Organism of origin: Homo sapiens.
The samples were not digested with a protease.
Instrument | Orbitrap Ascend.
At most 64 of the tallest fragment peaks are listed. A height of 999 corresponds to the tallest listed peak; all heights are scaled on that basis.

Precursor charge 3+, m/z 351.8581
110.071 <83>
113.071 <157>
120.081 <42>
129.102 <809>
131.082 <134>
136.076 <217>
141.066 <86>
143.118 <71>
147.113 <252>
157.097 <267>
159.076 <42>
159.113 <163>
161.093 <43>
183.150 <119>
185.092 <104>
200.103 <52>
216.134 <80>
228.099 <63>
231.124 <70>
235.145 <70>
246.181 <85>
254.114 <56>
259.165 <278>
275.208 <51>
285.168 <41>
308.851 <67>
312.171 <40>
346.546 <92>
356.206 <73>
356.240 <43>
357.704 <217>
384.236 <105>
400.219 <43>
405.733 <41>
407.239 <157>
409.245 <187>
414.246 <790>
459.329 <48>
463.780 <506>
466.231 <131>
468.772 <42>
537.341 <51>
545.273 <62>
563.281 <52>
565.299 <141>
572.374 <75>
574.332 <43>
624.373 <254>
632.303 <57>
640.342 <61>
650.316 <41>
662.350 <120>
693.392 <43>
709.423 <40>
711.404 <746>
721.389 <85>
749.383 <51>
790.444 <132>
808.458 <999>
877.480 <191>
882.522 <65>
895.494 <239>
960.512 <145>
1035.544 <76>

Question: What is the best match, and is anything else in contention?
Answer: GTSPSSKYVK (0.99)

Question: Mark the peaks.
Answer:
y1 147.113
y2 246.181
y3 409.245
y4 537.341
y5 624.373
y6 711.404
y6²⁺ 356.206
y7 808.458
y8 895.494
b2 159.076
y1-H2O 129.102
y6-H2O 693.392
y7-H2O 790.444
y8-H2O 877.480
b2-H2O 141.066
b3-H2O 228.099
a2 131.082
internal PSSK 400.219
internal SSKY 466.231
internal PSSKY 563.281
internal PSSKYV 662.350
Imm-Y 136.076

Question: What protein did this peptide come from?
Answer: BTB/POZ domain-containing adapter for CUL3-mediated RhoA degradation protein 3 (KCTD10, Q9H3F6), residues 26 to 35.

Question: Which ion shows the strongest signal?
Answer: Peak m/z 808.458 -> y7: the last 7 residues (PSSKYVK), charge 1+.

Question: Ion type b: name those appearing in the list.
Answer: b2.